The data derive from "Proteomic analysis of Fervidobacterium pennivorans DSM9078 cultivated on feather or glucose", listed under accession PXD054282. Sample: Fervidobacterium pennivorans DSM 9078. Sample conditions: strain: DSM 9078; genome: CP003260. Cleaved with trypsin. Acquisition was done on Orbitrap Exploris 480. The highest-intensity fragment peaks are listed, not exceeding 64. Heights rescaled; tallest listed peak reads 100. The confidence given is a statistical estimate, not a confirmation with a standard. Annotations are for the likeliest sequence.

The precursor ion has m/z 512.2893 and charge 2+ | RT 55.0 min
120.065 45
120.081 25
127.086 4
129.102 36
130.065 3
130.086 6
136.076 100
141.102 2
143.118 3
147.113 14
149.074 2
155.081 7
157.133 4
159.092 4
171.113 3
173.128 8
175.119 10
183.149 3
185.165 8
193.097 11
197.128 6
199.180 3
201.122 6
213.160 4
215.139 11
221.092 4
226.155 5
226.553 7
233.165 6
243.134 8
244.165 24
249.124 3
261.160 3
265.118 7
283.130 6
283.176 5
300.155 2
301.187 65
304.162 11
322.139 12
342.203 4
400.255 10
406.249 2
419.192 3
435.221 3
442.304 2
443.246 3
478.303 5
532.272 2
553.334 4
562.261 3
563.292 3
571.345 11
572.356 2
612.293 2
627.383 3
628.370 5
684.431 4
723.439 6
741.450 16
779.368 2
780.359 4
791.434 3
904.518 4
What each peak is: y1+ +T 120.065; y2+ +Y 283.130; b4+ 442.304; b5+ +E 571.345; b6+ +I 684.431; b7+ +G 741.450; b8+ +Y 904.518; y2-H2O+ 265.118; y3-H2O+ 322.139; y4-H2O+ 435.221; b5-H2O+ 553.334; b7-H2O+ 723.439; EIG internal 300.155; VLE internal 342.203; imm. Y 136.076
Best match: KTVLEIGYT (0.99)
Calculated monoisotopic mass: 1022.5648 Da
Bond coverage: 5 of 8
Protein match: S-adenosylmethionine synthase (metK, H9UAG0)
Protein positions: 70-78
Protein's organism: Fervidobacterium pennivorans
Measured neutral mass: 1022.564 Da
Peptide ends: one end was not made by the enzyme
Residues whose order the peaks leave open: K1-L4